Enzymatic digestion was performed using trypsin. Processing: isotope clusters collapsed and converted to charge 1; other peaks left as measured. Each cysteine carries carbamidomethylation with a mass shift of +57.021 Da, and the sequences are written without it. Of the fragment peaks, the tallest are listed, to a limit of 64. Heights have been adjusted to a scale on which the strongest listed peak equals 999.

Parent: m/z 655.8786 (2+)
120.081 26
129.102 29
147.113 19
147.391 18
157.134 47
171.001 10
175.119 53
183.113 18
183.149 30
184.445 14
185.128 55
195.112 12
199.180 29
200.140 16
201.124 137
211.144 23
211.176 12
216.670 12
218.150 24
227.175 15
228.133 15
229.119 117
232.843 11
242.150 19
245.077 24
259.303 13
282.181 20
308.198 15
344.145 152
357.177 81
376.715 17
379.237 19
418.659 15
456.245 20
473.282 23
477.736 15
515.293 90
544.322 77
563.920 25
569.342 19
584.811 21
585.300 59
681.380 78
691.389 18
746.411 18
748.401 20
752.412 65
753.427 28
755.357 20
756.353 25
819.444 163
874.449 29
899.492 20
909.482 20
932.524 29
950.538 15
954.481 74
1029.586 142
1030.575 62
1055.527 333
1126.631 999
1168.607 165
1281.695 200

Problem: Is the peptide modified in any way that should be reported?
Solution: Nope.

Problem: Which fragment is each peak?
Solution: y1+ (147.113), y2+ (218.150), y7+ (748.401), y8+ (819.444), y9+ (932.524), y10+ (1029.586), y10++ (515.293), y11+ (1126.631), b2+ (185.128), b3+ (282.181), b4+ (379.237), y1-H2O+ (129.102), y2-H2O+ (200.140), y2-NH3+ (201.124), a2+ (157.134), internal-LP-CO (183.149), internal-PP (195.112), internal-LP (211.144), internal-LPP (308.198)

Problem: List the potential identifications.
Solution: ALPPIALMSQAAK, 99%

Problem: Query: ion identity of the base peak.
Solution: What appears at m/z 1126.631 is y11+, namely the last 11 residues (PPIALMSQAAK), charge 1+.

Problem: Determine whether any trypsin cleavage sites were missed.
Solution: No site was missed.

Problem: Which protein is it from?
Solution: Protein HIRA (LOC118266672, A0A9R0EIE6, Spodoptera frugiperda), residues 665 to 677 (other genes whose proteins hold it: 2).